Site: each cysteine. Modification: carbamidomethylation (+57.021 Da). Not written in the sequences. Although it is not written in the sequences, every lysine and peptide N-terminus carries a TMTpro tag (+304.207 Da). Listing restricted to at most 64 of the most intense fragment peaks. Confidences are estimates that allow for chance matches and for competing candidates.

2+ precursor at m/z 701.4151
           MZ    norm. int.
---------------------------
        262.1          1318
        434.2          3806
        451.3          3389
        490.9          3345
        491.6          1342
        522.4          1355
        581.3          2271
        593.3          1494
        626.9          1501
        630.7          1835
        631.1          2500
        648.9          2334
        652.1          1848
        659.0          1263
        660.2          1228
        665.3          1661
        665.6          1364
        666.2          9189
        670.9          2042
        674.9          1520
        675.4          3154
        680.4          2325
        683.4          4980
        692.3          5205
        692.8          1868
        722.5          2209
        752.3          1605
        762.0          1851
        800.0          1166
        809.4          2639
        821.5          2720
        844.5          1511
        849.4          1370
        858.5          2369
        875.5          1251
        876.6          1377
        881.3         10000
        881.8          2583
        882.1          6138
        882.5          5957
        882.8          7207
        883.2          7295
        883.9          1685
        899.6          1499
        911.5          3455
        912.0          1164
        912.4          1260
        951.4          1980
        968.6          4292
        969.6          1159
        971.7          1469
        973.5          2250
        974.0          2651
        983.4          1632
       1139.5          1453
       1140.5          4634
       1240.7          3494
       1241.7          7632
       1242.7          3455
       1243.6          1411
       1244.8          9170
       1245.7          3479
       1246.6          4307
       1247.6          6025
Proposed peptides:
1. EFVEAAK, probability 90%
Theoretical neutral mass: 1400.8161 Da
Mass error: -0.3 ppm
Bond coverage: 6 of 6
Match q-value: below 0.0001
Source protein: Oligopeptide transport system permease protein OppC (KY5_5223c, A0A291QEV3)
Location: 232-238
Organism: Streptomyces formicae
Precursor neutral mass: 1400.816 Da
Peaks accounted for:
451.3,y1
522.4,y2
593.3,y3
722.5,y4
821.5,y5
968.6,y6
434.2,b1
581.3,b2
680.4,b3
809.4,b4
951.4,b6
692.3,prec-H2O²⁺
969.6,y6 isotope

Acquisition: The biological material was derived from Streptomyces formicae. Sample conditions: material: whole-cell biomass; medium: SFM agar; time: 5 days growth. Enzyme: trypsin. Spectra were recorded on Orbitrap Eclipse using CID fragmentation. Fragment masses are of low resolution, good to about 0.5 m/z.